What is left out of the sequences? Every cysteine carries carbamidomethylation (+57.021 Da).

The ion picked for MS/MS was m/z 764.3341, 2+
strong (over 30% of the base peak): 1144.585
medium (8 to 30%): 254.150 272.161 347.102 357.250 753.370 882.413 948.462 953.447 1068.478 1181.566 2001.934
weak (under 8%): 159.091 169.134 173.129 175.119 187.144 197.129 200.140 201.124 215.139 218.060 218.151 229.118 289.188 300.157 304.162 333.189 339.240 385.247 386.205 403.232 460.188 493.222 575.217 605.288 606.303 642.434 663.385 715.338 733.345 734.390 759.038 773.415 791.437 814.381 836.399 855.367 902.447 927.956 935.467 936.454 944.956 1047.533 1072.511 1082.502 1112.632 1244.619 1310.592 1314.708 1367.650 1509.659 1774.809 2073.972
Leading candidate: CGELDAEFLCSAR (99%)
Mods: only the fixed ones; Chemical formula: C62H98N18O23S2; Theoretical neutral mass: 1526.6494 Da; Precursor error: +2.8 ppm; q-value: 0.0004; Protein's organism: Pseudomonas aeruginosa
Identified fragments:
y1: 175.12
y3: 333.19
y4: 493.22
y5: 606.30
y6: 753.37
y7: 882.41
y8: 953.45
y9: 1068.48
y10: 1181.57
y11: 1310.59
y12: 1367.65
b2: 218.06
b3: 347.10
b4: 460.19
b5: 575.22
int(GEL): 300.16

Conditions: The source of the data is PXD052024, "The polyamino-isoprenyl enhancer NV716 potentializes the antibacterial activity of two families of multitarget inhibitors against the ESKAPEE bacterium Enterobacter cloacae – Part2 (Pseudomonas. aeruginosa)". Origin (species): Pseudomonas aeruginosa BWHPSA046. Lysate (1 mg/mL) incubated with CyC32yne 200 µM or DMSO overnight; click reaction with desthiobiotin-PEG3-azide; acetone precipitation; streptavidin enrichment; in-gel trypsin digestion; nanoLC-MS/MS on Q Exactive Plus (HCD). The sample: strain: PAO1; material: total cell lysate; extract: streptavidin enrichment of desthiobiotin-clicked proteins. The protease here was trypsin. Acquired on Q Exactive Plus. Processing: isotope clusters collapsed and converted to charge 1; other peaks left as measured.